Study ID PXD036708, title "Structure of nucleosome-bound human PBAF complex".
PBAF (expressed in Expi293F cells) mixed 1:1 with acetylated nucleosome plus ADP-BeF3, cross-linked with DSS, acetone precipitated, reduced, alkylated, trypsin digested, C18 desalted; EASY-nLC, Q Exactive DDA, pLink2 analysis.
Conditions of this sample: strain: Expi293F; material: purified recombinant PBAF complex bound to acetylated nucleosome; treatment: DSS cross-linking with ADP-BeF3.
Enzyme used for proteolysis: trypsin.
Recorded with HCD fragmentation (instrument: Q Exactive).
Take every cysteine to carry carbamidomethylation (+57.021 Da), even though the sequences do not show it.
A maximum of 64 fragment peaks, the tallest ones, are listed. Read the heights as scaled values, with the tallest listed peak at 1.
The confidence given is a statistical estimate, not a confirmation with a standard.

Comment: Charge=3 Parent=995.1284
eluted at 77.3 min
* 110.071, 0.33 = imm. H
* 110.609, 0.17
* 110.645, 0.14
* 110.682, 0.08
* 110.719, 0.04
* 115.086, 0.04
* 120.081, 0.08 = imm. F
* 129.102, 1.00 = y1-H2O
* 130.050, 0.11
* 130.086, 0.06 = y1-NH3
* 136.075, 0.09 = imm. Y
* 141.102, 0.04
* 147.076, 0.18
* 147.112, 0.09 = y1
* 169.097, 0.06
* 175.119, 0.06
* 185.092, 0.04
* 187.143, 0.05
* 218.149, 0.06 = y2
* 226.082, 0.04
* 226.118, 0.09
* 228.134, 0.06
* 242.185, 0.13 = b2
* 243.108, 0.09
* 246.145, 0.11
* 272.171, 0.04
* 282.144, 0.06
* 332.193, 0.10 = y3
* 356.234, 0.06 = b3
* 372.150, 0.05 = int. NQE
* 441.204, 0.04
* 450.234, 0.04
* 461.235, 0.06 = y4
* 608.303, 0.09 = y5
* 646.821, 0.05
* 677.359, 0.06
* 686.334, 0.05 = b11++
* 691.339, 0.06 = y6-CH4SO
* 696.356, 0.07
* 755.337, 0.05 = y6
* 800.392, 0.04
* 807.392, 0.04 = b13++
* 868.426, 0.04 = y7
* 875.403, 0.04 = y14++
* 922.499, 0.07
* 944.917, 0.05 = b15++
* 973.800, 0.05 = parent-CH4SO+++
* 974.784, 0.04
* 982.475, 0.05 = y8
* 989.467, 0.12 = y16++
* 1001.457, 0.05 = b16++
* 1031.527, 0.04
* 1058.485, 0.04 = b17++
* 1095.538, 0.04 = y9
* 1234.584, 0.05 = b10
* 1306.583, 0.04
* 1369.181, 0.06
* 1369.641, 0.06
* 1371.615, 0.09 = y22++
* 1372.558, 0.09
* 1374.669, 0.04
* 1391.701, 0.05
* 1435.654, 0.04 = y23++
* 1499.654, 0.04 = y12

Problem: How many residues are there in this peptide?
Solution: Its length is 24 residues.

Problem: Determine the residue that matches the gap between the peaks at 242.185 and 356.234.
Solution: The observed gap, 114.049, agrees with the residue mass of asparagine (N), 114.043.

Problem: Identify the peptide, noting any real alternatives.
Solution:
* LKNQEYETLDHLECDLNLM[Oxidation]FENAK (0.99)

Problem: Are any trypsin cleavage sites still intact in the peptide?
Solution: 1 missed: after K2.